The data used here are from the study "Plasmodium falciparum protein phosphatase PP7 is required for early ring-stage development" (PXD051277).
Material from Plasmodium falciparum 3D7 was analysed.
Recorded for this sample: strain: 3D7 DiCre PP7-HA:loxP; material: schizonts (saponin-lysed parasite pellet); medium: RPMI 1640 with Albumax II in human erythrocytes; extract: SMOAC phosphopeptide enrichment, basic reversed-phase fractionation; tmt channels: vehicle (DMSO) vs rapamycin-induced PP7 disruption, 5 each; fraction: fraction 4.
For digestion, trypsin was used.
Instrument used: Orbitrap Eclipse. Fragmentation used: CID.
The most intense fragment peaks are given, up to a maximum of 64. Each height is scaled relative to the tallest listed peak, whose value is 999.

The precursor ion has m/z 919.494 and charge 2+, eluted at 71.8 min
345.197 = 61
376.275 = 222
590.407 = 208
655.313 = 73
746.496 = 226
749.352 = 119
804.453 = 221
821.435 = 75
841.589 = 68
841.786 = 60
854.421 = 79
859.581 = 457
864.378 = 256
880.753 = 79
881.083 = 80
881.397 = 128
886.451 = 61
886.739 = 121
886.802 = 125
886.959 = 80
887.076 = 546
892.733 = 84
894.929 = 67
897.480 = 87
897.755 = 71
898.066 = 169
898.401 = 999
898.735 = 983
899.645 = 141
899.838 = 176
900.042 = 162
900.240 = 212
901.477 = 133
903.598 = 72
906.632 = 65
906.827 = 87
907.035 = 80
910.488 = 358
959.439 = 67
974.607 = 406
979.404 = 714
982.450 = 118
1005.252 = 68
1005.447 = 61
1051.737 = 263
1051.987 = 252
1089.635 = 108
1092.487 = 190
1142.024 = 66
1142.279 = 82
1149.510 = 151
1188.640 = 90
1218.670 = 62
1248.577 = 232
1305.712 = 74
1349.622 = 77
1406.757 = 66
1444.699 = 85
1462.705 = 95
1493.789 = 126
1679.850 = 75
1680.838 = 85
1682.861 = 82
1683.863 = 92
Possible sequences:
1. (+229.16)-DSTSEDDIGVTIK(+229.16) | 99%
Elemental formula: C72[13C]8H134N16[15N]2O30
Intensity explained: 39%
Stretches of unproven order: none
Assignments: [(979.40, "b7"), (859.58, "y6"), (974.61, "y7"), (910.49, "parent-18(2+)"), (864.38, "b6"), (1248.58, "b10"), (746.50, "y5"), (376.28, "y1"), (590.41, "y3"), (1092.49, "b8"), (1149.51, "b9"), (1493.79, "y12"), (749.35, "b5"), (1089.64, "y8"), (1462.71, "b12"), (1444.70, "b12-18"), (1349.62, "b11"), (1305.71, "y10"), (1406.76, "y11"), (1218.67, "y9"), (345.20, "b1")]